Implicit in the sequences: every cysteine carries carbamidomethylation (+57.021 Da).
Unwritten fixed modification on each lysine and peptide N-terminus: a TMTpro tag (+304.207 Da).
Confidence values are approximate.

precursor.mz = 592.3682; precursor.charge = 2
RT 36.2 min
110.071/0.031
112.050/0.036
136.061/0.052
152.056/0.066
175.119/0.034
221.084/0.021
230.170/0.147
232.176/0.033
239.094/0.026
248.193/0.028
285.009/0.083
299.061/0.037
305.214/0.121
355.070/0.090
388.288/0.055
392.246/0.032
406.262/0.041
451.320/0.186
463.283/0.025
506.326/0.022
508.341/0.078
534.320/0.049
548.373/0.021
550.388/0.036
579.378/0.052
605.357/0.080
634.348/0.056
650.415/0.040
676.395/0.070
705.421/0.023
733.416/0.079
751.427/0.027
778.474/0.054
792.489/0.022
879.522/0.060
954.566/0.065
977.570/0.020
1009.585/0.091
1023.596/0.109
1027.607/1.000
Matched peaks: 451.320 -> y1 +K | 508.341 -> y2 +G | 579.378 -> y3 +A | 650.415 -> y4 +A | 778.474 -> y6 +GA | 406.262 -> b1 +T | 463.283 -> b2 +G | 534.320 -> b3 +A | 605.357 -> b4 +A | 676.395 -> b5 +A | 733.416 -> b6 +G | 506.326 -> a3 | 705.421 -> a6 | 305.214 -> tag ion
Candidates, best first:
- TGAAAGK (firm)
Formula: C39[13C]14H92N10[15N]4O15
Protein: Histone H1.3 (H1-3, P43277)
Position in protein: 27-33
Species: Mus musculus
Stretches of unproven order: none

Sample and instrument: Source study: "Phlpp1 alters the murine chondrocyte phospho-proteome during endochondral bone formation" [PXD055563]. The sample is from Mus musculus. Recorded for this sample: material: chondrocytes; extract: phosphopeptide enriched (Fe-NTA); fraction: 07. Protease: trypsin. Instrument | Orbitrap Fusion Lumos.